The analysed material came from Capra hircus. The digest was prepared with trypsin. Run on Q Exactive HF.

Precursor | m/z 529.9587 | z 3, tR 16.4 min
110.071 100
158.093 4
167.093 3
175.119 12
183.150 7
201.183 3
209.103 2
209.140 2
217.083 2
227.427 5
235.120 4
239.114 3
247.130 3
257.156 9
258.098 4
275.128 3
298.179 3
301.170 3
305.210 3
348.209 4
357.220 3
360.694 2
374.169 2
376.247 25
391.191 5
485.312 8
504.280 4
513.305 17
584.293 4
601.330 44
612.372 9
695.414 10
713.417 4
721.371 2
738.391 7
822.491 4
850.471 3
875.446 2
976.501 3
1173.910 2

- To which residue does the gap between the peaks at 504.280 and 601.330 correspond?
  They sit 97.050 apart, and that matches proline (P) (residue mass 97.053).

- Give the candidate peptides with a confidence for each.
  (+304.21)-AHVTHHPISER (99%)

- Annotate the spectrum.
  y1 = 175.119 | y3 = 391.191 | y4 = 504.280 | y5 = 601.330 | y5(2+) = 301.170 | y6 = 738.391 | y7 = 875.446 | y8 = 976.501 | b1 = 376.247 | b2 = 513.305 | b2(2+) = 257.156 | b3 = 612.372 | b4 = 713.417 | b4(2+) = 357.220 | b5 = 850.471 | y1-NH3 = 158.093 | y3-NH3 = 374.169 | y5-NH3 = 584.293 | y6-NH3 = 721.371 | y6-H2O(2+) = 360.694 | b4-H2O = 695.414 | b4-H2O(2+) = 348.209 | a2 = 485.312 | a5 = 822.491 | int. SE = 217.083 | int. HP = 235.120 | int. TH = 239.114 | immonium H = 110.071 | cleaved tag = 305.210

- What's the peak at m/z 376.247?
  The signal at m/z 376.247 is annotated b1: the first residue (A), charge 1+.

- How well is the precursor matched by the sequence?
  The theoretical value, m/z 529.9601, yields a relative error of -2.6 ppm.

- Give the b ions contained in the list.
  b1, b2, b3, b4 and b5.

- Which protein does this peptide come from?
  Ig-like domain-containing protein (LOC102181202, A0A452F9T0), residues 214 to 224 (not unique: other genes encoding it, 3).